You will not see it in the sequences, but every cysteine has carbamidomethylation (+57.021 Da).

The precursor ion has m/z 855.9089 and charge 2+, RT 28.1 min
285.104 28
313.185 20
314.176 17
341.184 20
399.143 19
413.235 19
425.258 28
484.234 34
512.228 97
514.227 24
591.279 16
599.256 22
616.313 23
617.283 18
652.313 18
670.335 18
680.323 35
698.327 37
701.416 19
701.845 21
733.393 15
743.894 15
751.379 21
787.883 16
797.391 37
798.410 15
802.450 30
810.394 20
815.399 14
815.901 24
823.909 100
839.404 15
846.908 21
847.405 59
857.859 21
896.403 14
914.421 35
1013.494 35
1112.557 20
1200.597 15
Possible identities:
* M(ox)HNLSVVGSYEFSPK - almost certain
Modifications: oxidation on M1; Molecular formula: C76H115N19O24S; Error: -3.0 ppm; Share of listed intensity explained: 65%; Bonds covered: 7 of 14; Observed mass: 1709.803 Da; Order not fixed by the main ion series: M1-H2, G8-E11, F12-K15
Peak annotations: y8+ at 914.421; y9+ at 1013.494; y10+ at 1112.557; b2+ at 285.104; b3+ at 399.143; b4+ at 512.228; b5+ at 599.256; b6+ at 698.327; b7+ at 797.391; b11++ at 617.283; y3-H2O+ at 313.185; y3-NH3+ at 314.176; y7-H2O+ at 839.404; y8-H2O+ at 896.403; b6-H2O+ at 680.323; b7-CH4SO+ at 733.393; a4+ at 484.234; a6+ at 670.335; precursor-CH4SO++ at 823.909; precursor-H2O++ at 846.908; precursor-NH3++ at 847.405

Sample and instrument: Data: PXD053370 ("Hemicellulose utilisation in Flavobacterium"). Organism: Flavobacterium sp. F52. Experimental condition: strain: DSM2064 (UW101); material: whole cells; medium: minimal A medium with xyloglucan. Cleaved with trypsin. Instrument = Orbitrap Fusion.